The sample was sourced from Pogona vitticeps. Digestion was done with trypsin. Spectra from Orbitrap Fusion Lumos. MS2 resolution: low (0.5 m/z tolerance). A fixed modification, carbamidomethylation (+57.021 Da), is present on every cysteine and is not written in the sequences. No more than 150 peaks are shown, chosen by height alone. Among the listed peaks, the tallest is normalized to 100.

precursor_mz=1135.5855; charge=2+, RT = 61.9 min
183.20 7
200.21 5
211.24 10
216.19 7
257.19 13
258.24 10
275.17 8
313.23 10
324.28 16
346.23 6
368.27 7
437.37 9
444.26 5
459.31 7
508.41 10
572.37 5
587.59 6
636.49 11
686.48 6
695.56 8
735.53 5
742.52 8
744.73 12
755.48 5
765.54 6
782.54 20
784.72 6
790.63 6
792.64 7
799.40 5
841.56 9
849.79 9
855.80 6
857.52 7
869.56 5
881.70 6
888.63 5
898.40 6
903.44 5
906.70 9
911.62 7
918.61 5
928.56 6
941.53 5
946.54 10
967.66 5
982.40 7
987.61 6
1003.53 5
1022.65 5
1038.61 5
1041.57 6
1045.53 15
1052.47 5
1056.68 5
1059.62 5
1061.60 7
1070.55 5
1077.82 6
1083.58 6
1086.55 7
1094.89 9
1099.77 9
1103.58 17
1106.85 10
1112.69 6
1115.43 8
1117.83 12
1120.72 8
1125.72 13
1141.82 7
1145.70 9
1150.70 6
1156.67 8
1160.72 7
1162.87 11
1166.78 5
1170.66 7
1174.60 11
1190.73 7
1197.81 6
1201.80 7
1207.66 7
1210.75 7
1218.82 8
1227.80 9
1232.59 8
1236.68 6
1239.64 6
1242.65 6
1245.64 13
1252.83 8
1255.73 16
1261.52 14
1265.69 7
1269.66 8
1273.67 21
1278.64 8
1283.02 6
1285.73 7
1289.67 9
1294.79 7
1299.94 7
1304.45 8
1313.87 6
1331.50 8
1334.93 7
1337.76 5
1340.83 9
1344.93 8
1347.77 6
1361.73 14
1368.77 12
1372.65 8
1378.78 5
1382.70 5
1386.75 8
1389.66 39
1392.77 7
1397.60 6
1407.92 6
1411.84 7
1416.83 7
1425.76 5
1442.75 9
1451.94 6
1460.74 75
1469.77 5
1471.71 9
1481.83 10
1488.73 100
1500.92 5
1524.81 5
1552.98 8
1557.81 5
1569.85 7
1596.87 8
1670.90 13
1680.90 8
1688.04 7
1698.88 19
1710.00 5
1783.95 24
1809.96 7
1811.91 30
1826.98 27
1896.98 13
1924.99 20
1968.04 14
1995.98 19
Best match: TNPMPSGRFDSAQVPLILAQQ
Probability correct: 99%
PTMs: none
Elemental formula: C99H160N28O31S
Monoisotopic mass: 2269.1525 Da
Bonds covered: 12 of 20
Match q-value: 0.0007
Source protein: Alpha-sarcoglycan (SGCA, A0A6J0TQE4)
Position in protein: 374-394
Species: Pogona vitticeps
Precursor neutral mass: 2269.156 Da
Fragment assignments:
b2: 216.19
y2-H2O: 257.19
y2: 275.17
b3: 313.23
y3: 346.23
b4: 444.26
y4: 459.31
y5: 572.37
y7-NH3: 765.54
y7: 782.54
b8: 841.56
y8: 881.70
b17++: 906.70
b10-NH3: 1086.55
b10: 1103.58
y11-NH3: 1150.70
b12: 1261.52
y12-NH3: 1265.69
b13-NH3: 1372.65
b13: 1389.66
y13-H2O: 1411.84
a14: 1460.74
b14-NH3: 1471.71
b14: 1488.73
a15: 1557.81
b16-H2O: 1680.90
b16: 1698.88
a17: 1783.95
y17-NH3: 1809.96
b17: 1811.91
y17: 1826.98
a18: 1896.98
b18: 1924.99
a19: 1968.04
b19: 1995.98